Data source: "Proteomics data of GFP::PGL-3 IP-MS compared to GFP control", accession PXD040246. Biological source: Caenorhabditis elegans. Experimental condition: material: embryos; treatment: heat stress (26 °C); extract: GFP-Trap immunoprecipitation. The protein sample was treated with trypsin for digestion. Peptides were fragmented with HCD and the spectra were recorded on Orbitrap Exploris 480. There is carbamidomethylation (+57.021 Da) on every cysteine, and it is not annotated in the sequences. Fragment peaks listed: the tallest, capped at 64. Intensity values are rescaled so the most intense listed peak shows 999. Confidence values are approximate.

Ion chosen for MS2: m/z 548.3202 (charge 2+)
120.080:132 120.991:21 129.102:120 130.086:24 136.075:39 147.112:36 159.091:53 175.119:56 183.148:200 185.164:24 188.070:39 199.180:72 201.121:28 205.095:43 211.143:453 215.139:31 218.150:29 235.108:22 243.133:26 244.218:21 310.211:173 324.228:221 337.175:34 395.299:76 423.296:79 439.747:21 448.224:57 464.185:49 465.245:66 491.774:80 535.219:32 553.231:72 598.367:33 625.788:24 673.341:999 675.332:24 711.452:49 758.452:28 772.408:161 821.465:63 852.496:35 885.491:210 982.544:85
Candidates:
1) LPLVPQLCR (firm, 99%)
Mods: only the fixed ones; Elemental formula: C49H86N14O12S; Calculated mass: 1094.6270 Da; Mass error: -1.1 ppm; Intensity explained: 70%; Backbone bonds with an ion: 6 of 8; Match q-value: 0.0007; Taxon: Caenorhabditis elegans; Order not shown by the fragments: P5-Q6, L7-C8
Identified fragments: 175.119 -> y1; 183.148 -> a2; 211.143 -> b2; 310.211 -> int. PLV; 324.228 -> b3; 337.175 -> y5^2; 395.299 -> a4; 423.296 -> b4; 448.224 -> y3; 491.774 -> y8^2; 673.341 -> y5; 772.408 -> y6; 885.491 -> y7; 982.544 -> y8